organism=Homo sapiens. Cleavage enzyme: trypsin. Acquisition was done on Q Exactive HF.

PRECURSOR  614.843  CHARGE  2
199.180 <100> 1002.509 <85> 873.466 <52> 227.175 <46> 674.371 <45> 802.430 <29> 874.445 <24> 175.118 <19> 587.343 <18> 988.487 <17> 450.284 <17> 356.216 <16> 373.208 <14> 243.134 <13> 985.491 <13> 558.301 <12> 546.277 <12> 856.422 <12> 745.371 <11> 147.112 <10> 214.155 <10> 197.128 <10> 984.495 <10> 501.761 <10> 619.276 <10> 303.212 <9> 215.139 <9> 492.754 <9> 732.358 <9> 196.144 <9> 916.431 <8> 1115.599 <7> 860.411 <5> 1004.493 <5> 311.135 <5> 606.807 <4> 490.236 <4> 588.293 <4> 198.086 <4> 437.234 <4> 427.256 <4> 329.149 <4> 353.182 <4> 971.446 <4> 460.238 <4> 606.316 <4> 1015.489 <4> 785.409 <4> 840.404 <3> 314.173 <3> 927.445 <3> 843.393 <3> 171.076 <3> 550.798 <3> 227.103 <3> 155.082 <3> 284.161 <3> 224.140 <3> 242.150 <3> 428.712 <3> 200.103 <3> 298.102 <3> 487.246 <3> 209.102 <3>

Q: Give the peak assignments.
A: 147.112 -> y1, 303.212 -> y2, 450.284 -> y3, 587.343 -> y4, 674.371 -> y5, 802.430 -> y6, 873.466 -> y7, 437.234 -> y7 2+, 1002.509 -> y8, 501.761 -> y8 2+, 1115.599 -> y9, 558.301 -> y9 2+, 227.175 -> b2, 356.216 -> b3, 427.256 -> b4, 785.409 -> y6-NH3, 984.495 -> y8-H2O, 985.491 -> y8-NH3, 492.754 -> y8-H2O 2+, 199.180 -> a2, 200.103 -> int(AQ), 215.139 -> int(LE-CO), 243.134 -> int(LE), 314.173 -> int(LEA)

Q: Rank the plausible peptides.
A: LLEAQSHFRK - 0.99

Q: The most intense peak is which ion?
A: m/z 199.180 is due to a2, that is, the first 2 residues (LL), charge 1+, minus CO.

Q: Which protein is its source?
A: Spectrin alpha chain, non-erythrocytic 1 (SPTAN1, Q13813), residues 2079 to 2088.

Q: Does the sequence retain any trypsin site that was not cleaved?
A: Total missed: 1 (after R9).